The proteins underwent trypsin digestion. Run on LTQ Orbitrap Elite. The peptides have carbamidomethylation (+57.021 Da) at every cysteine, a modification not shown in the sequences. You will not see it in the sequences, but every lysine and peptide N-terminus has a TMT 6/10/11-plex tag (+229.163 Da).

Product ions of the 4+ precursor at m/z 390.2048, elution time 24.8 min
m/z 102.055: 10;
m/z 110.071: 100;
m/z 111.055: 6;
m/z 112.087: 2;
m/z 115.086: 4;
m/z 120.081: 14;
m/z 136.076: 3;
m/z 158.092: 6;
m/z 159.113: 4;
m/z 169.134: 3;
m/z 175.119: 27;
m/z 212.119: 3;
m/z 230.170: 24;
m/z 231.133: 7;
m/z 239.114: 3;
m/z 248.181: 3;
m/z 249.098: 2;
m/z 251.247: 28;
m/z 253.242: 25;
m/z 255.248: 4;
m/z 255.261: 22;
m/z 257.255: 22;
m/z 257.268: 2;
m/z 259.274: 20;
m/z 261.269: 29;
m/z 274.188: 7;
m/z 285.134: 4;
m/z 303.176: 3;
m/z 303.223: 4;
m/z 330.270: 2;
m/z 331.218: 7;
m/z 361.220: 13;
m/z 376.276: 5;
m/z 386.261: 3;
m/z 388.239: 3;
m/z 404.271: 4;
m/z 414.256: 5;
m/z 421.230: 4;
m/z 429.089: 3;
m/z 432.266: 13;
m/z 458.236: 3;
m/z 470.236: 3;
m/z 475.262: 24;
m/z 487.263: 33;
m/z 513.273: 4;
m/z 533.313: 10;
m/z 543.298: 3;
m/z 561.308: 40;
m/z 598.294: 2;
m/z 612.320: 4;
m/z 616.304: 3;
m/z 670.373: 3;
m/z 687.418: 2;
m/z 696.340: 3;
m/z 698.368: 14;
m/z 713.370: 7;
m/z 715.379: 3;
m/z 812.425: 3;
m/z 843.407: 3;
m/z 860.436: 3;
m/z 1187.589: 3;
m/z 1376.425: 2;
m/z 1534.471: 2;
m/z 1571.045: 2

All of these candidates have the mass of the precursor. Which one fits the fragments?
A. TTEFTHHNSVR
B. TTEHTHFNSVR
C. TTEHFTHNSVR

C fits best. Tally of matched b and y ions: 8 for A, 9 for B and 11 for C.

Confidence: very strong, 99%
Interpreted peaks:
y1	175.119
y2	274.188
y3	361.220
y4	475.262
y5	612.320
y6	713.370
y7	860.436
b1	331.218
b2	432.266
b3	561.308
b4	698.368
y1-NH3	158.092
y4-NH3	458.236
y6-NH3	696.340
y7-NH3	843.407
b2-H2O	414.256
b3-H2O	543.298
a1	303.223
a2	404.271
a3	533.313
a4	670.373
TH internal	239.114
HF internal	285.134
imm(E)	102.055
imm(H)	110.071
imm(R-NH3)	112.087
imm(F)	120.081
cleaved tag	230.170